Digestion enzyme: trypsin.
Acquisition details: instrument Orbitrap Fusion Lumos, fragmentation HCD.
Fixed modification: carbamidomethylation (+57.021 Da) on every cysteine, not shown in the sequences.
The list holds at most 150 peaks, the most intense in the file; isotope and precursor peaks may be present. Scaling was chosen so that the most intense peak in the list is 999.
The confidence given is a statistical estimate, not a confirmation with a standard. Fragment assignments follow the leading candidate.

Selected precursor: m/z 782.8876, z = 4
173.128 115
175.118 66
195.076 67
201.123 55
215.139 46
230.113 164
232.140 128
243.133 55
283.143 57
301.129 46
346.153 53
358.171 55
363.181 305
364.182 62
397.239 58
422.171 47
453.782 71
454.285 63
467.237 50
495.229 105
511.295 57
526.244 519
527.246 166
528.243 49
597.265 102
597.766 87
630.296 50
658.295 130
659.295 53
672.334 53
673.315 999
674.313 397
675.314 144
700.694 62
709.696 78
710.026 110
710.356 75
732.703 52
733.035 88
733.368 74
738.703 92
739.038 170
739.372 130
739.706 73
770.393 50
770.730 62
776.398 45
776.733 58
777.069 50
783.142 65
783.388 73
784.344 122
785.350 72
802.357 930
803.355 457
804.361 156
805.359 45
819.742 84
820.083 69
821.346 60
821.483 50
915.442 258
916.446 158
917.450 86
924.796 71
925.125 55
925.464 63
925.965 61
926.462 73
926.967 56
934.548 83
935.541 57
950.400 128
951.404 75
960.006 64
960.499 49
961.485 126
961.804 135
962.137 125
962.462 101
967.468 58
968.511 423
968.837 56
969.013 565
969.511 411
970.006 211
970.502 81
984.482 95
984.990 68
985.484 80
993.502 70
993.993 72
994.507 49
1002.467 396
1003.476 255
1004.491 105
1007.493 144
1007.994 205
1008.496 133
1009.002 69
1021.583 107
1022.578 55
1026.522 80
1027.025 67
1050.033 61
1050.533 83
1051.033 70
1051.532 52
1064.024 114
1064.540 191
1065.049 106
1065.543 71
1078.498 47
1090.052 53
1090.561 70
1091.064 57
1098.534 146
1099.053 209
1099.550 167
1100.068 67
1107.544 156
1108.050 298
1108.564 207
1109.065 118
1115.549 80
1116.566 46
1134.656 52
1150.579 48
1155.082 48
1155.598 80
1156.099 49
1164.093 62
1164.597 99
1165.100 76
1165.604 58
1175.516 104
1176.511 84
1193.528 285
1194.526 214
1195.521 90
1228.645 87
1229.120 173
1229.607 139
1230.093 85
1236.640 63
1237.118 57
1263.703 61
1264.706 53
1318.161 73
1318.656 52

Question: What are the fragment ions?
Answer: y1 +R (175.118) | y2 +G (232.140) | y3 +M (363.181) | y4 +Y (526.244) | y5 +F (673.315) | y6 +E (802.357) | y7 +L (915.442) | y8 +S (1002.467) | y9 +L (1115.549) | y15^2 (968.511) | y17^2 +KD (1090.052) | b2 +TQ (230.113) | b3 +Q (358.171) | b4 +H (495.229) | b5 +Y (658.295) | b6 +Y (821.346) | b7 +E (950.400) | b8 +K (1078.498) | b9 +D (1193.528) | b9^2 (597.265) | b15^2 (1007.493) | b16^2 +L (1064.024) | b16^3 (709.696) | b17^2 +S (1107.544) | b17^3 (738.703) | b18^2 +L (1164.093) | b18^3 (776.398) | y3-NH3 (346.153) | y9-NH3 (1098.534) | y15-NH3^2 (960.006) | b9-H2O (1175.516) | b17-NH3^2 (1099.053) | b18-H2O^2 (1155.082) | b18-NH3^2 (1155.598) | a4 (467.237) | a5 (630.296) | int(LS-CO) (173.128) | int(LS) (201.123) | int(LE-CO) (215.139) | int(LE) (243.133) | int(HY) (301.129) | int(YYLS) (527.246) | y3 M+1 (364.182) | b9^2 M+1 (597.766) | b5 M+1 (659.295) | y5 M+1 (674.313) | y5 M+2 (675.314) | b16^3 M+1 (710.026) | b16^3 M+2 (710.356) | b17^3 M+1 (739.038) | b17^3 M+2 (739.372) | b17^3 M+3 (739.706) | b18^3 M+1 (776.733) | b18^3 M+2 (777.069) | y6 M+1 (803.355) | y6 M+2 (804.361) | y6 M+3 (805.359) | y7 M+1 (916.446) | y7 M+2 (917.450) | b7 M+1 (951.404) | y15^2 M+1 (969.013) | y15^2 M+2 (969.511) | y15^2 M+3 (970.006) | y8 M+1 (1003.476) | b15^2 M+1 (1007.994) | b15^2 M+2 (1008.496) | b15^2 M+3 (1009.002) | y17^2 M+1 (1090.561) | y17^2 M+2 (1091.064) | b17-NH3^2 M+1 (1099.550) | b17^2 M+1 (1108.050) | b18-NH3^2 M+1 (1156.099) | b18^2 M+1 (1164.597) | b18^2 M+2 (1165.100) | b18^2 M+3 (1165.604) | b9-H2O M+1 (1176.511) | b9 M+1 (1194.526) | b9 M+2 (1195.521)

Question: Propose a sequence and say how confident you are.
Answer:
1. TQQHYYEKDPKRIYYLSLEFYMGR (prob. 0.99)

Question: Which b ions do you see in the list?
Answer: b2, b3, b4, b5, b6, b7, b8, b9, b15, b16, b17 and b18.